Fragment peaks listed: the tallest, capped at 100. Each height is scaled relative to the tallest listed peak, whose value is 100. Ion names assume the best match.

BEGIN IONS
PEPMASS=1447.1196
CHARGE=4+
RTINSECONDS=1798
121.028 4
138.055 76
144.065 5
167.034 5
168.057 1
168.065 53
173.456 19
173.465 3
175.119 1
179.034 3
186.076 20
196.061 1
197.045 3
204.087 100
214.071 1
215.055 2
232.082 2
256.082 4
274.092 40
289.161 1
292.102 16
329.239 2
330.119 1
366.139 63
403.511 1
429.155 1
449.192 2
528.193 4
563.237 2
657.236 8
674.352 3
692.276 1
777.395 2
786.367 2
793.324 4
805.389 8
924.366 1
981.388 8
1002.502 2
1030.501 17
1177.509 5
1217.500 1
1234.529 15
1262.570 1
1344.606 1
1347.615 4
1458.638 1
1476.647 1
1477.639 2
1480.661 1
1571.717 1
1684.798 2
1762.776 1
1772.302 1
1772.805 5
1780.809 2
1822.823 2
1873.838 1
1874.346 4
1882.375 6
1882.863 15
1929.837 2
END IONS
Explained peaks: 175.119 [y1 +R]; 289.161 [y2 +N]; 449.192 [y3 +C[+57.0215]]; 563.237 [y4 +N]; 692.276 [y5 +E]; 793.324 [y6 +T]; 924.366 [y7 +M]; 981.388 [y8 +G]; 1177.509 [y10 +PV]; 1234.529 [y11 +G]; 1347.615 [y12 +I]; 1476.647 [y13 +E]; 1762.776 [y16 +GTQ]; 329.239 [b1 +[+229.1629]-V]; 674.352 [b4 +QGC[+57.0215]]; 805.389 [b5 +M]; 1030.501 [b7 +PQ]; 1344.606 [b10 +PGC[+57.0215]]; 1458.638 [b11 +N]; 1571.717 [b12 +L]; 1684.798 [b13 +L]; 1217.500 [y11-NH3]; 777.395 [a5]; 1002.502 [a7]; 138.055 [ox HexNAc fragment]; 144.065 [ox HexNAc fragment]; 168.065 [ox HexNAc-2H2O]; 186.076 [ox HexNAc-H2O]; 204.087 [ox HexNAc]; 366.139 [ox HexHexNAc]; 528.193 [ox Hex2HexNAc]; 1780.809 [Y0 2+]; 1882.375 [Y1 2+]; 429.155 [int. PGC[+57.0215]N]; 1477.639 [y13 M+1]; 1882.863 [Y1 2+ M+1]
Suggested sequence: [+229.1629]-VQGC[+57.0215]MPQPGC[+57.0215]NLLNGTQEIGPVGMTENC[+57.0215]NR with an N-glycan of about 2223 Da, composition not settled, taking the precursor as the M+2 isotope peak, 90%

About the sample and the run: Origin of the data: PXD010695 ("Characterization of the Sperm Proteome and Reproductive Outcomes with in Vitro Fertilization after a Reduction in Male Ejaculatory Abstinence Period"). The sample was taken from Homo sapiens. Conditions of this sample: material: sperm from semen; clinical group: normal. The peptides come from proteins digested with trypsin. The spectra come from Orbitrap Fusion, and fragmentation was by HCD.